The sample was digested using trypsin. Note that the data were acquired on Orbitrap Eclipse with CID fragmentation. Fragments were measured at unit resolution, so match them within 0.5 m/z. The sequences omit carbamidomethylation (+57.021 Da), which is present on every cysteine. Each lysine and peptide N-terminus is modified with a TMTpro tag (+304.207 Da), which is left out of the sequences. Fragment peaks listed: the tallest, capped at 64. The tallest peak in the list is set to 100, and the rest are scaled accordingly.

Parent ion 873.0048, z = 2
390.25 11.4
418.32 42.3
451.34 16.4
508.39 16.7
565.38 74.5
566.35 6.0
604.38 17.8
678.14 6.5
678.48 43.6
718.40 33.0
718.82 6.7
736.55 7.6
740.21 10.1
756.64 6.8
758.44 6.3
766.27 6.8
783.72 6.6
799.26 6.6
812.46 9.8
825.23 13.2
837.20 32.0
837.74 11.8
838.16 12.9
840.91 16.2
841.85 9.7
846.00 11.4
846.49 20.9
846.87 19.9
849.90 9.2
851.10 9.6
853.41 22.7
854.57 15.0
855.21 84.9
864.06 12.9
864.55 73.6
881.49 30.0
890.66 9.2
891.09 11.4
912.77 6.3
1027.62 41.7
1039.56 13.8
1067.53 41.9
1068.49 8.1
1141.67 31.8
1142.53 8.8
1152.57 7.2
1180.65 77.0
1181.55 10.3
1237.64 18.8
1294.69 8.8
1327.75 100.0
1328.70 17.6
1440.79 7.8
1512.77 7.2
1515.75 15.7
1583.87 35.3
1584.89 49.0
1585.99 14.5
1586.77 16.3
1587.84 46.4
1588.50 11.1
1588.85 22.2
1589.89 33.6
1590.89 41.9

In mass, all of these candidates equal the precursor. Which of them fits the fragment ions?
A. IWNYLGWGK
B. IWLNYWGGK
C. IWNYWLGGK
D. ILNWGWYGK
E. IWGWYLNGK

C
Matched b and y fragment ions: 12 for A, 10 for B, 16 for C, 6 for D and 8 for E.

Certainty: almost certain, 99%
Peaks accounted for: 390.25 -> a1 | 418.32 -> b1 | 451.34 -> y1 | 508.39 -> y2 | 565.38 -> y3 | 566.35 -> y3 iso1 | 604.38 -> b2 | 678.48 -> y4 | 718.40 -> b3 | 846.49 -> y5-H2O | 864.06 -> p-H2O²⁺ | 864.55 -> y5 | 881.49 -> b4 | 1027.62 -> y6 | 1039.56 -> a5 | 1067.53 -> b5 | 1068.49 -> b5 iso1 | 1141.67 -> y7 | 1142.53 -> y7 iso1 | 1152.57 -> a6 | 1180.65 -> b6 | 1181.55 -> b6 iso1 | 1237.64 -> b7 | 1294.69 -> b8 | 1327.75 -> y8 | 1328.70 -> y8 iso1